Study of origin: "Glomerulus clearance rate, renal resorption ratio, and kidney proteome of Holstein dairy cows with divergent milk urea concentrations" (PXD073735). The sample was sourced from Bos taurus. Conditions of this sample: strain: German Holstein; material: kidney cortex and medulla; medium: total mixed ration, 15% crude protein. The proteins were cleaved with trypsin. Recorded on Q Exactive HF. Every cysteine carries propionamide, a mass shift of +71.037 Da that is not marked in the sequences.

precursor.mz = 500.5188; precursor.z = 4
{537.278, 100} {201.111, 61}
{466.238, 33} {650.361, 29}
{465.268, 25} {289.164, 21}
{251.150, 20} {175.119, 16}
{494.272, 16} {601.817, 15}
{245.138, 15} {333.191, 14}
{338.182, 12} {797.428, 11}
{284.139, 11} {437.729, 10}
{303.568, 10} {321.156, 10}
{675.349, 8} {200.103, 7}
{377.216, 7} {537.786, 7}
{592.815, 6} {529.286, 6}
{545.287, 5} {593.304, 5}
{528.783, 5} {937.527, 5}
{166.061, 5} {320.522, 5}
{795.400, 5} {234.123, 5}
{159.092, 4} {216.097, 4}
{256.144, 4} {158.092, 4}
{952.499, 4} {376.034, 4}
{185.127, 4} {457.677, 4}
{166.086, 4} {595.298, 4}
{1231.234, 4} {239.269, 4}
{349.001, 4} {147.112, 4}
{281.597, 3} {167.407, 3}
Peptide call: IHKPDPWLSQFLAQYR
Estimated confidence: 0.99
Other candidates: nothing close
Error: -0.7 ppm
Backbone bonds with an ion: 10 of 15
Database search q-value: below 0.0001
From protein: Peroxisomal bifunctional enzyme (EHHADH, A0AAA9SND8)
Location: 589-604
Protein's organism: Bos taurus
Peak labels:
y1-NH3: 158.092
immonium W: 159.092
y1: 175.119
internal-LA: 185.127
internal-AQ: 200.103
internal-SQ: 216.097
b2: 251.150
internal-PW-CO: 256.144
internal-PW: 284.139
y2-NH3: 321.156
y2: 338.182
b7(2+): 437.729
y3: 466.238
b8(2+): 494.272
b9-H2O(2+): 528.783
b9-H2O(2+) M+1: 529.286
y4: 537.278
b9(2+): 537.786
b10-H2O(2+): 592.815
b10-NH3(2+): 593.304
b10(2+): 601.817
y5: 650.361
b11(2+): 675.349
y6: 797.428